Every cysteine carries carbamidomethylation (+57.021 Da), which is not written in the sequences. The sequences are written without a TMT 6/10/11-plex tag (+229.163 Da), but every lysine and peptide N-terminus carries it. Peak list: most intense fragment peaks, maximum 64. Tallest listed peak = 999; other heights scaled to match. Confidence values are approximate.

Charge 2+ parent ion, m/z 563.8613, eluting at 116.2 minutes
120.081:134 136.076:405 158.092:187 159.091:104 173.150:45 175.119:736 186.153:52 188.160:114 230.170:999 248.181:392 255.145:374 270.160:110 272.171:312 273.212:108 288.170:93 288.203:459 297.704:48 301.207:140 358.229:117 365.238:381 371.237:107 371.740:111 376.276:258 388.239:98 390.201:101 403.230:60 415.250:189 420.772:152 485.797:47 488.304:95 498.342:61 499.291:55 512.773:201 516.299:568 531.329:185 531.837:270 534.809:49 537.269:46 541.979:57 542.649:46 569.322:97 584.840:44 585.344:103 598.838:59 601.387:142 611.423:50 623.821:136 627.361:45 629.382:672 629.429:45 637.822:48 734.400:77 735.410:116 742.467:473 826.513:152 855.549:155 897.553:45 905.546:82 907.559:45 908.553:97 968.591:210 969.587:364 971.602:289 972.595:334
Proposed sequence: ASQIIIPR
Reliability: very strong, 99%
Bonds covered: 7 of 7; Protein: Integrin alpha-1 (ITGA1, P56199); Position in protein: 410-417
Fragment assignments:
- 230.170: intact tag
- 175.119: y1
- 629.382: b4
- 516.299: b3
- 742.467: b5
- 255.145: y2-NH3
- 272.171: y2
- 158.092: y1-NH3
- 855.549: b6
- 826.513: y7
- 601.387: a4
- 301.207: b1
- 273.212: a1
- 388.239: b2
- 488.304: a3
- 498.342: y4
- 611.423: y5
- 297.704: y5-NH3²⁺

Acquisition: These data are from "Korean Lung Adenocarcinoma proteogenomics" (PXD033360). The biological material was derived from Homo sapiens. Sample details: material: lung tissue; clinical group: never-smoker lung adenocarcinoma without EGFR or ALK alteration; extract: tryptic peptides, high-pH reversed-phase fraction, global proteome; fraction: 5. Proteins were proteolysed with trypsin. Spectra were acquired by HCD fragmentation; the instrument was Q Exactive.